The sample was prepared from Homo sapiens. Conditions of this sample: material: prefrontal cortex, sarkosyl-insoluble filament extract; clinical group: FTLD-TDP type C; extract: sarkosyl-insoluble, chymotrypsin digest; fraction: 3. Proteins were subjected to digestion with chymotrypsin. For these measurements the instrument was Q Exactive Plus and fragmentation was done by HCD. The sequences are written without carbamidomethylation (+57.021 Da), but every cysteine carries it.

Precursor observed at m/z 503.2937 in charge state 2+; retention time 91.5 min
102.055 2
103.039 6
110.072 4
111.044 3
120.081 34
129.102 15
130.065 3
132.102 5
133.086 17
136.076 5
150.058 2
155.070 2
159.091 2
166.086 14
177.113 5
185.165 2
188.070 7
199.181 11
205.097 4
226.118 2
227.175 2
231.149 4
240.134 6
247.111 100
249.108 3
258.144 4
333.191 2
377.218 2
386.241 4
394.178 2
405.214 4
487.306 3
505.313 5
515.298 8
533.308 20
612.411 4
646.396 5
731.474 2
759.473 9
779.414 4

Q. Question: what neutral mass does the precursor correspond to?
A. 1004.573 Da, the result of (m/z minus 1.00728) times 2.

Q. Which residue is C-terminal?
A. Residue: methionine (M).

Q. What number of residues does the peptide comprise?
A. It contains 9 residues.

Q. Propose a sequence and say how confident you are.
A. KAVSFLLPM
Confidence: 90%

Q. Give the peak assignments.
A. immonium F = 120.081, y1 = 150.058, internal LL-CO = 199.181, internal LL = 227.175, internal AVS-H2O = 240.134, y2 = 247.111, internal AVS = 258.144, b4 = 386.241, internal AVSF = 405.214, a5 = 505.313, b5-H2O = 515.298, b5 = 533.308, b6 = 646.396, b7 = 759.473

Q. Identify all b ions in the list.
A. b4, b5, b6 and b7.

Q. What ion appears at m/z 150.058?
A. m/z: 150.058 | Ion: y1 | Description: the last residue (M), charge 1+

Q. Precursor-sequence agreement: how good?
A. With a calculated m/z of 503.2937, the error comes to 0.0 ppm.

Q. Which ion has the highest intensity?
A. m/z 247.111 is identified as y2, representing the last 2 residues (PM), charge 1+.